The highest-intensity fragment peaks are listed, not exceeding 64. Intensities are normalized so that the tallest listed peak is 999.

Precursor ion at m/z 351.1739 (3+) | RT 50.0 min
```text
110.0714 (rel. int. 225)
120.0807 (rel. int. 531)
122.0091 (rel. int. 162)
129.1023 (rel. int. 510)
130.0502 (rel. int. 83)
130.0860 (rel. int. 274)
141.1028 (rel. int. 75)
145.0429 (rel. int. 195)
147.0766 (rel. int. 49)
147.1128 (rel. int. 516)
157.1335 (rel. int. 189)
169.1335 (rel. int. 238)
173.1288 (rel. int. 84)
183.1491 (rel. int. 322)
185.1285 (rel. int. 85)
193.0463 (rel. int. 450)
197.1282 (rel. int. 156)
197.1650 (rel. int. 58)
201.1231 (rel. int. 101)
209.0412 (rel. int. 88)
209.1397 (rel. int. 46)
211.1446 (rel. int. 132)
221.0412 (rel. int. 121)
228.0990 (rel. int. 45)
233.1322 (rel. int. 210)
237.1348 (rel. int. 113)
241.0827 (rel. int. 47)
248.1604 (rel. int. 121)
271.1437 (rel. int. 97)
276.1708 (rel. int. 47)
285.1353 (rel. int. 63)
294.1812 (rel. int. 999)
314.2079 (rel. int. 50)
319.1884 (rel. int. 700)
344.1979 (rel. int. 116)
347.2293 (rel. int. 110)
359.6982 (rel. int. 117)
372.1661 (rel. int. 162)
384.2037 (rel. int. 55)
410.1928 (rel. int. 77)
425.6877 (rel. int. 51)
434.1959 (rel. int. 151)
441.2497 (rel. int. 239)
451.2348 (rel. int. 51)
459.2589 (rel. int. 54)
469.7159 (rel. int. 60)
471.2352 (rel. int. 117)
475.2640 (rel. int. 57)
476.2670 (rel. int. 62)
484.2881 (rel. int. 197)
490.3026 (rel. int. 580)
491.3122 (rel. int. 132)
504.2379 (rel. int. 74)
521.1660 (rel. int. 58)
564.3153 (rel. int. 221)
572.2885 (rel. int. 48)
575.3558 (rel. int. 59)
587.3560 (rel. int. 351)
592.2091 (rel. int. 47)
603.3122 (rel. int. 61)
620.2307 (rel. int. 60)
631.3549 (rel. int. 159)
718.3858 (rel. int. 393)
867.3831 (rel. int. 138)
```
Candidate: IAC[+45.9877]SFHVTK 0.99
Modified residues: methylthio (MMTS) blocking on C3; Chemical formula: C46H74N12O12S2; Cleavages seen: 8 of 8; Source protein: Oxidoreductase NAD-binding domain-containing protein 1 (Oxnad1, A6KFX2); Residues: 261-269; Order taken from the database: none
Fragment annotation:
m/z 110.0714: immonium H
m/z 120.0807: immonium F
m/z 129.1023: y1-18
m/z 130.0860: y1-17
m/z 147.1128: y1
m/z 157.1335: a2
m/z 185.1285: b2
m/z 248.1604: y2
m/z 347.2293: y3
m/z 359.6982: y6^2
m/z 372.1661: SFH internal
m/z 384.2037: FHV internal
m/z 425.6877: y7-17^2
m/z 434.1959: y7^2
m/z 469.7159: y8^2
m/z 471.2352: SFHV internal
m/z 484.2881: y4
m/z 521.1660: C[+45.9877]SFH internal
m/z 631.3549: y5
m/z 718.3858: y6
m/z 867.3831: y7

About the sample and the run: organism=Rattus norvegicus. Liver powder solubilised in 1% SDS, reduced with TCEP, alkylated with MMTS, SP4 cleanup, Lys-C/trypsin digestion, C18 desalting; 50 cm C18 nanoLC, 120 min gradient, Orbitrap Exploris 480 DDA with FAIMS (-40/-60 V). Experimental condition: strain: BXH6 recombinant inbred; material: liver; genotype: wild type. Protease for the digest: trypsin. Fragment spectra were generated by HCD and measured on Orbitrap Exploris 480.